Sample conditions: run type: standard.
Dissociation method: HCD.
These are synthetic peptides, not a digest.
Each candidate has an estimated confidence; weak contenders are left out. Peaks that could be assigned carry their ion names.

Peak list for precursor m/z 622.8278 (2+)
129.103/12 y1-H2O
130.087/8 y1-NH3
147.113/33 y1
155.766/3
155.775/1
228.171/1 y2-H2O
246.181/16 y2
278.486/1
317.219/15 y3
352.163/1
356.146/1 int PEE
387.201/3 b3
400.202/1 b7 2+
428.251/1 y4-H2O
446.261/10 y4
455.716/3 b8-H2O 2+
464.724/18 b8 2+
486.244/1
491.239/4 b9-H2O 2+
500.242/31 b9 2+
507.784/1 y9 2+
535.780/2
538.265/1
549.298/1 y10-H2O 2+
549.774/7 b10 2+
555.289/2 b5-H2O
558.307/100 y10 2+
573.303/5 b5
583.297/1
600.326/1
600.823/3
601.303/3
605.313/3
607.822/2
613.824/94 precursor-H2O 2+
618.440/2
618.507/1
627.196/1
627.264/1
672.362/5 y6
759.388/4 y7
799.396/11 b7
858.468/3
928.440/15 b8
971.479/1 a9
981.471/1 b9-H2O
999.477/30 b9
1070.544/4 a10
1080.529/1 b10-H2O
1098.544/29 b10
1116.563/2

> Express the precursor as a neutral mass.
The expression (m/z − 1.00728) × 2 evaluates to 1243.641 Da.

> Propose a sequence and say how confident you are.
ETRVSPEEAVK (99%)

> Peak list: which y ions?
y1, y2, y3, y4, y6, y7, y9 and y10.

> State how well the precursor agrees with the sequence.
The calculated m/z comes out at 622.8277, for an error of +0.2 ppm.

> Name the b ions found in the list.
b3, b5, b7, b8, b9 and b10.

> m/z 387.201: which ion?
The ion b3 accounts for m/z 387.201: the first 3 residues (ETR), charge 1+.